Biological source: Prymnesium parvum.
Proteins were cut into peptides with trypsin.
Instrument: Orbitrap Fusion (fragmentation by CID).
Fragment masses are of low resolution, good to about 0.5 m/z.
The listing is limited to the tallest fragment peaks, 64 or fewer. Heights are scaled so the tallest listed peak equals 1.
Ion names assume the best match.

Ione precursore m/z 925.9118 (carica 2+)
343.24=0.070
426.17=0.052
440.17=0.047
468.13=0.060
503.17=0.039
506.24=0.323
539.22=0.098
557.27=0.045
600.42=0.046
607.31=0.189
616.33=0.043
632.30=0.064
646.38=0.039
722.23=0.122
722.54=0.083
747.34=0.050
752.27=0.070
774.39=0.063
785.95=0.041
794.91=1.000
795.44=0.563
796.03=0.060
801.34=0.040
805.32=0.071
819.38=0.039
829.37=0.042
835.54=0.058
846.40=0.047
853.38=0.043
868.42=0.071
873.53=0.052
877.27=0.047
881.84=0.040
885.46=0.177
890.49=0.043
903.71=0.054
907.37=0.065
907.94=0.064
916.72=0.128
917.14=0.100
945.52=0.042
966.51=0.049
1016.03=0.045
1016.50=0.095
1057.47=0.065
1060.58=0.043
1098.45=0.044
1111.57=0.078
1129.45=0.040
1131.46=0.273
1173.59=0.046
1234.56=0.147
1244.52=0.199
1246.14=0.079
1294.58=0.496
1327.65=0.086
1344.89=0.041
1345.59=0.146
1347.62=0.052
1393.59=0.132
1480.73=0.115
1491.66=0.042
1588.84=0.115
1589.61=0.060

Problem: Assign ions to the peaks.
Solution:
a4: 343.24
b5-H2O: 440.17
y4: 506.24
b6-H2O: 539.22
b6: 557.27
y5: 607.31
y6: 722.23
b8: 835.54
y7-NH3: 868.42
y7: 885.46
p-H2O^2+: 916.72
b9: 966.51
y8: 1016.50
b10-H2O: 1111.57
b10: 1129.45
y9: 1131.46
b11: 1244.52
y10: 1294.58
b12-H2O: 1327.65
b12: 1345.59
y11: 1393.59
y12: 1480.73

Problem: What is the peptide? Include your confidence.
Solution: IDAASVYDMYDTPFSR, probability 99%

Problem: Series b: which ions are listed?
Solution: b6, b8, b9, b10, b11 and b12.

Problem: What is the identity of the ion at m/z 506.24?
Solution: Ion: y4. m/z: 506.24. Corresponds to the last 4 residues (PFSR), charge 1+.